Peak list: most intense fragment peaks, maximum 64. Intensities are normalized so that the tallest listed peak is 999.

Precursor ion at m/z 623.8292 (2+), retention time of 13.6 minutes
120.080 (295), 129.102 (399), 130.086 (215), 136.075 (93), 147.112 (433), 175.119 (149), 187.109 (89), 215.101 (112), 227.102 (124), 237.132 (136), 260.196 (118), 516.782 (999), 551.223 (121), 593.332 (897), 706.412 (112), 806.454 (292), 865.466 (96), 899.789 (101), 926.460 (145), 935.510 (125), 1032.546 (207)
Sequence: VDPETSKETLK
Conf.: almost certain
Elemental formula: C53H91N13O21
Mass error: -1.1 ppm
Share of listed intensity explained: 59%
Measured neutral mass: 1245.644 Da
Order not fixed by the main ion series: V1-D2, T5-T9
Annotated peaks:
ion	m/z
y_9++	516.782
y_1+	147.112
y_1-H2O+	129.102
y_7+	806.454
y_1-NH3+	130.086
y_9+	1032.546
y_8+	935.510
internal PE	227.102
y_2+	260.196
b_2+	215.101
a_2+	187.109

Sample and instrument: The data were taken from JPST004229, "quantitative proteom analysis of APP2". The analysed material came from Arabidopsis thaliana. The protein sample was treated with trypsin for digestion. Tandem mass spectra were obtained on Orbitrap Exploris 480 by means of HCD fragmentation.